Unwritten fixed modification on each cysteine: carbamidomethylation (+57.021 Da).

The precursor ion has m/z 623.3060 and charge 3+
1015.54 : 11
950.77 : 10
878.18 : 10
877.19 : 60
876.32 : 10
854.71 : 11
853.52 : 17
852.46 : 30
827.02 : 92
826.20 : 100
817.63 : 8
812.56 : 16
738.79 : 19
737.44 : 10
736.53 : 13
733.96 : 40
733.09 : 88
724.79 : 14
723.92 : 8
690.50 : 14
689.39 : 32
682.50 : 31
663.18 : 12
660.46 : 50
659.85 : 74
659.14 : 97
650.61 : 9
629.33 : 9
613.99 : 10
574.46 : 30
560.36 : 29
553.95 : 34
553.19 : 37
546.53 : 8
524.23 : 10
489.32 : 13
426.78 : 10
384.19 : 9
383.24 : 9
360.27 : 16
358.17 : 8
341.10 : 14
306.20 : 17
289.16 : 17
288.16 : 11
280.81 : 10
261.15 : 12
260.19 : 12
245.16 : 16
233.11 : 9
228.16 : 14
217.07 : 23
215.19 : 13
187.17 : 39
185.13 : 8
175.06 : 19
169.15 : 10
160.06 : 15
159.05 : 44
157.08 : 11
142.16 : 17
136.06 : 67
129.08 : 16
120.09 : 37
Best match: FPFLFNSYYEAEGKR
Confidence in the match: 99%
Formula: C90H122N20O24
Precursor mass error: +1.1 ppm
Intensity explained: 26%
Cleavages seen: 11 of 14
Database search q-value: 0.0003
Measured neutral mass: 1866.896 Da
Residues whose order the peaks leave open: F5-S7, G13-K14
Peak labels:
* 175.06 = y1
* 360.27 = y3
* 489.32 = y4
* 560.36 = y5
* 280.81 = y5(2+)
* 689.39 = y6
* 852.46 = y7
* 426.78 = y7(2+)
* 1015.54 = y8
* 682.50 = y11(2+)
* 738.79 = y12(2+)
* 812.56 = y13(2+)
* 574.46 = y14(3+)
* 245.16 = b2
* 217.07 = a2
* 120.09 = F immonium
* 136.06 = Y immonium

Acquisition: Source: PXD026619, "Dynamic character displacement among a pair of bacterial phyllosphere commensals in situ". Species in the dataset: Rhizobium sp. Leaf68 and Sphingomonas sp. Leaf257. Digested with trypsin. Instrument: Orbitrap Fusion (fragmentation by HCD). Fragment tolerance: 0.5 m/z.